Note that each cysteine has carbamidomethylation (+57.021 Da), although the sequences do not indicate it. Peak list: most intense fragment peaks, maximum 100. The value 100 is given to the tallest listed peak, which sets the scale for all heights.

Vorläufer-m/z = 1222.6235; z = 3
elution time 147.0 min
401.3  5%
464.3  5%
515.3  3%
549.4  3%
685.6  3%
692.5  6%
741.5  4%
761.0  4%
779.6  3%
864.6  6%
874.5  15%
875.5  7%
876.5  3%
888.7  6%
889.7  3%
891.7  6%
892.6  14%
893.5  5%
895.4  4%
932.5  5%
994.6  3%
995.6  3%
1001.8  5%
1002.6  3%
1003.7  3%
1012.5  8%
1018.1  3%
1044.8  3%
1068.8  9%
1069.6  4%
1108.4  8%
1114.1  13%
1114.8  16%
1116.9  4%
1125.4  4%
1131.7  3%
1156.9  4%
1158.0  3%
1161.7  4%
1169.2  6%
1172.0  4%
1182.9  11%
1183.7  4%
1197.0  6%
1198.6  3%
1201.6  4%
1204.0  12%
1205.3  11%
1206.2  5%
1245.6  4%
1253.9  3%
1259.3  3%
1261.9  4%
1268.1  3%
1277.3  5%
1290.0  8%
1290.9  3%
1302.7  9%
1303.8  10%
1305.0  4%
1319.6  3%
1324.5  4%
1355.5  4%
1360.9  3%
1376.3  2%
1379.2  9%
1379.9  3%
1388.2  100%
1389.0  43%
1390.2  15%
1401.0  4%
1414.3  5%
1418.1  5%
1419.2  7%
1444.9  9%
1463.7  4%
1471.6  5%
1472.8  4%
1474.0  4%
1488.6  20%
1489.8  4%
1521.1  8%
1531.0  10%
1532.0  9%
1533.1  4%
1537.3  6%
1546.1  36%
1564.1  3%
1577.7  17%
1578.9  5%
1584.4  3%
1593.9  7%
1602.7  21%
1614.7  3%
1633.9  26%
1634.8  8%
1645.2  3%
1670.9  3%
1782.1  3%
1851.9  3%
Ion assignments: 401.3 -> y3, 741.5 -> y6, 888.7 -> y7, 1001.8 -> y8, 1114.8 -> y9, 1302.7 -> y11, 1531.0 -> y13, 1204.0 -> y20 2+, 1290.0 -> y22 2+, 1114.1 -> y29 3+, 464.3 -> b3, 692.5 -> b5, 779.6 -> b6, 892.6 -> b7, 1068.8 -> b18 2+, 1182.9 -> b20 2+, 874.5 -> b7-H2O, 875.5 -> b7-H2O M+1, 889.7 -> y7 M+1, 893.5 -> b7 M+1, 1002.6 -> y8 M+1, 1532.0 -> y13 M+1
Match: YYHLDSIPVGDFSLYDHILDTSLLFNIIPER (very strong, 99%)
Mods: none
Molecular formula: C172H253N39O50
Intensity explained: 23%
Backbone bonds with an ion: 14 of 30
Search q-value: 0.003
Protein: 5-methyltetrahydropteroyltriglutamate--homocysteine methyltransferase (metE, A6QE38)
Taxon: Staphylococcus aureus
Measured neutral mass: 3664.849 Da
Order not fixed by the main ion series: L4-D5, P8-V9, G10-D11, F12-I18, L19-D20, T21-S22, N26-I28, P29-R31

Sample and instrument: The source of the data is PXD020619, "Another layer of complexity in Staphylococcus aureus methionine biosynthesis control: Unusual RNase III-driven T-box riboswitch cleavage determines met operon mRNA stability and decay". Sample origin: Staphylococcus aureus subsp. aureus str. Newman. Peptides were generated by digestion with trypsin. Peptide fragmentation: CID. Fragment m/z values are accurate only to about 0.5.